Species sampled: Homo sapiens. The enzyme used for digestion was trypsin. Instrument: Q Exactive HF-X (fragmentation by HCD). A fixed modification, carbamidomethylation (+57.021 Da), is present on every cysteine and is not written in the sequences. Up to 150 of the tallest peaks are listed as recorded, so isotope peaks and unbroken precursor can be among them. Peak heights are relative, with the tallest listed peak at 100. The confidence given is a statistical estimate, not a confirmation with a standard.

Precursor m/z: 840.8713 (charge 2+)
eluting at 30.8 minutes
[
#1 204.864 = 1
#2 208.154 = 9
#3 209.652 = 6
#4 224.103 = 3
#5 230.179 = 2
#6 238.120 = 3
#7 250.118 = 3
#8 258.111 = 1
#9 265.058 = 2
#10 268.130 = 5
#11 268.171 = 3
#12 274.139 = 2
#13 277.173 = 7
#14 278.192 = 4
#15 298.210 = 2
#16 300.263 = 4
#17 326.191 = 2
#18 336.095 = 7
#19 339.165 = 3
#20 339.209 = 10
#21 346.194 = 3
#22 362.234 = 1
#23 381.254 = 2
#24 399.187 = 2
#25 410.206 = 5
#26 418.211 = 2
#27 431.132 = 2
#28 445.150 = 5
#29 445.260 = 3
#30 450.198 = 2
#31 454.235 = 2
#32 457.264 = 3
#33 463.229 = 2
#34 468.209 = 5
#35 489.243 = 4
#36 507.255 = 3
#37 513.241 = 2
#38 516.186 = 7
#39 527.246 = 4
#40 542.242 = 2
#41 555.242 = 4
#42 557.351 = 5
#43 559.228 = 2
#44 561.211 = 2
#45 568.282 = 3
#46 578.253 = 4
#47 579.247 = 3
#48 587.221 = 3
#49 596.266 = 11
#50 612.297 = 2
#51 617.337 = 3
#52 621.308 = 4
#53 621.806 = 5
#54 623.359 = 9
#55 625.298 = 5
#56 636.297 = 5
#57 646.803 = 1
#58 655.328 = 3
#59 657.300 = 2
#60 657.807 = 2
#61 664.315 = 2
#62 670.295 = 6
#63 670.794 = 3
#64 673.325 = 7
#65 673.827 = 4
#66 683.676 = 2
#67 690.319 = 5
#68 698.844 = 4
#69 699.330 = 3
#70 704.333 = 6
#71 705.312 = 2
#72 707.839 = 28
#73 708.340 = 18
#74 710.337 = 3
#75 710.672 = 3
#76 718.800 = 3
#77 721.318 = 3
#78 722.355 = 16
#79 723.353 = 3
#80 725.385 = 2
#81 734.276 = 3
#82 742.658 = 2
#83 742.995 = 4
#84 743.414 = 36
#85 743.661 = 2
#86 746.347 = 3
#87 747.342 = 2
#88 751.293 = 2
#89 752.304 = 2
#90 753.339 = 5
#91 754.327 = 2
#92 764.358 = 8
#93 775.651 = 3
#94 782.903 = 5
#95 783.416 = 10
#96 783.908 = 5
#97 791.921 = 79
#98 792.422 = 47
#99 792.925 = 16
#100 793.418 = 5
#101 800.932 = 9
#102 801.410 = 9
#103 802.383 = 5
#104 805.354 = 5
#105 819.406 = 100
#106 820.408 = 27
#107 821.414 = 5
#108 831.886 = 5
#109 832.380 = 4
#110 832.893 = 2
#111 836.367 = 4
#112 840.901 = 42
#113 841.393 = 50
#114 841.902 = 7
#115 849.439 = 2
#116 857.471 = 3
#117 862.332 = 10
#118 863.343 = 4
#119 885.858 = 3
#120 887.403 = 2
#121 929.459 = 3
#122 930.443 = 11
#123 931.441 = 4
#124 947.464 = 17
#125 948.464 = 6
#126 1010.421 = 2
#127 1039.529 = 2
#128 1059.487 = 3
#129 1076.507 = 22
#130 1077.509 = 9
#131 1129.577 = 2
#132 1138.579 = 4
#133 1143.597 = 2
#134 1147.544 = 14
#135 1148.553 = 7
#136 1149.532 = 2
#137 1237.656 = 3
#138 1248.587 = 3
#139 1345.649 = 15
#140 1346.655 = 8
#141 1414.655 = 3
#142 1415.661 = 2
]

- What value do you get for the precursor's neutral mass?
  With 1.00728 as the proton mass, (m/z − 1.00728) × 2 = 1679.728 Da.

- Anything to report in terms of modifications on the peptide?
  Yes, list phosphorylation on S3 and a heavy SILAC label on R17.

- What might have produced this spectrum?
  APS[+79.9663]PTAEQPPGGGDSAR[+6.0201] 0.99

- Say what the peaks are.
  y9 819.41
y15-H3PO4(2+) 707.84
y9 iso1 820.41
y11 1076.51
y15-H3PO4(2+) iso1 708.34
y10 947.46
y8 722.36
y14 1345.65
y12 1147.54
y10-NH3 930.44
y3 339.21
b8 862.33
y11 iso1 1077.51
b8-H3PO4 764.36
y14 iso1 1346.66
y14(2+) 673.33
y12 iso1 1148.55
b3 336.10
b5-H2O 516.19
y10 iso1 948.46
y8-H2O 704.33
y9(2+) 410.21
y7 625.30
b7-H3PO4 636.30
y16(2+) 805.35
y9-NH3 802.38
y9 iso2 821.41
PTAEQ internal 527.25
y10-NH3 iso1 931.44
y14(2+) iso1 673.83
y10-H2O 929.46
b3-H3PO4 238.12
b7 734.28
y8 iso1 723.35
y15-H3PO4 1414.66
y6 568.28
y13 1248.59
b6-H2O 587.22
y11-NH3 1059.49
b6-H3PO4 507.26
PTAE internal 399.19
PS[+79.9663] internal 265.06
y14-H2O(2+) 664.32
y15-H3PO4 iso1 1415.66
y4 454.24
EQ internal 258.11